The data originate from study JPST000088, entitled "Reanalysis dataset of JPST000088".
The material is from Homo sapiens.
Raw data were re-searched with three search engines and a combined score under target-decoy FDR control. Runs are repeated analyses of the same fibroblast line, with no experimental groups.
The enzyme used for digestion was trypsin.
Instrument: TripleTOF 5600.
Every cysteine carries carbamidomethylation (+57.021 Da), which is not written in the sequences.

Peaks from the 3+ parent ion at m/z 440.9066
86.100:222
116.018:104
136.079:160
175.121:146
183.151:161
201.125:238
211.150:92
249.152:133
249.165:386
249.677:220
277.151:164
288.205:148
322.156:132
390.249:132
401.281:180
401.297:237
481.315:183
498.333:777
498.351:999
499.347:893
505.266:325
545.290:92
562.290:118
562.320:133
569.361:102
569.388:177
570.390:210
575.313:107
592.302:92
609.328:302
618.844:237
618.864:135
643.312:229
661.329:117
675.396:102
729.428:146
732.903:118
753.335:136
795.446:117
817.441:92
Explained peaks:
y1 +R: 175.121
y2 +L: 288.205
y3 +L: 401.281
y4 +P: 498.333
y4++: 249.677
y5 +A: 569.388
b2 +YL: 277.151
b3 +L: 390.249
b4 +D: 505.266
b5 +S: 592.302
y4-NH3: 481.315
a2: 249.165
imm. L/I: 86.100
imm. Y: 136.079
Proposed peptides:
1. YLLDSCAPLLR, 0.99
Modifications: only the fixed ones
Elemental formula: C59H97N15O17S
Error: +5.5 ppm
Share of listed intensity explained: 38%
Source protein: Stalled ribosome sensor GCN1 (GCN1, Q92616)
Residues: 241-251
Neutral mass: 1319.698 Da